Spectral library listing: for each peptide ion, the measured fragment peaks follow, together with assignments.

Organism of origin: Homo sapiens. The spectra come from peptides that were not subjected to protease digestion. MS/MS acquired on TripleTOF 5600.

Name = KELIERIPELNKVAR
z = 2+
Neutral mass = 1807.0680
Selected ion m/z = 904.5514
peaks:
129.100/246,175.115/242 y1,240.128/172 b2-H2O,243.148/156,269.122/104,340.179/111,353.221/102 b3-H2O,354.205/108 b3-NH3
454.228/91 internal PELN,456.315/113 a4,484.322/96 b4,598.370/265 y10++,700.436/124,700.452/197 y6,700.464/179,752.415/106
752.434/176 b6-NH3,752.450/86,769.454/145 b6,769.473/126,775.979/367 y13++,776.016/125,854.529/109,854.573/99
882.543/129 b7,882.553/140,896.025/352 precursor-NH3++,896.041/522,896.059/151,896.070/130,901.642/90,926.514/183
926.525/294,926.541/508 y8,926.550/132,926.559/408,926.573/446,1039.612/137,1039.626/188 y9,1039.637/157
1039.647/240,1039.670/94,1080.628/95 a9,1108.614/129,1108.627/214,1108.638/107 b9,1108.650/171,1108.663/149
1108.674/118,1178.716/108 y10-NH3,1178.731/109,1195.704/98 y10,1221.728/99 b10,1307.743/113 y11-NH3,1307.752/146,1307.775/146
1352.780/97,1420.849/104 y12-NH3,1544.913/120 b13-H2O,1550.917/240 y13,1550.986/179,1790.070/369,1808.187/316,1808.196/1000
$$$$
P(correct): 99%

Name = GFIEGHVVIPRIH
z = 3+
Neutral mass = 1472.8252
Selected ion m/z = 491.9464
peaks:
110.067/129,120.074/102,120.081/242 imm F,156.072/71 y1,177.098/458 a2,177.112/123,195.085/156 internal GH,205.087/90
205.096/137 b2,237.130/69 internal HV,269.156/53 y2,294.157/103 internal GHV,306.115/126 internal EGH-H2O,318.190/73 b3,324.124/147 internal EGH,385.250/102
385.264/60,409.213/134,423.194/104 internal EGHV,423.211/67,423.920/92 y11+++,437.212/173 internal IEGH,485.799/108 y8++,505.281/143 y4-NH3
508.294/63,514.314/192 y9++,522.316/805 y4,522.337/187,536.281/64,536.295/58,569.828/65 y10-H2O++,578.835/347 y10++
597.407/99,597.439/79,635.375/1000 y5,641.303/60 b6,661.344/60,681.389/89,696.470/95,696.484/54
734.437/236,734.468/888 y6,740.371/69 b7,748.440/100,753.368/69,760.439/69,783.306/71,833.497/65
833.528/446 y7,833.556/238,839.434/150 b8,839.456/80,982.480/56,982.589/160,995.658/54,1027.629/77 y9
1156.680/119 y10,1224.671/122,1224.704/52,1233.678/57,1391.990/64,1472.810/104,1473.103/104,1905.692/73
$$$$
P(correct): 99%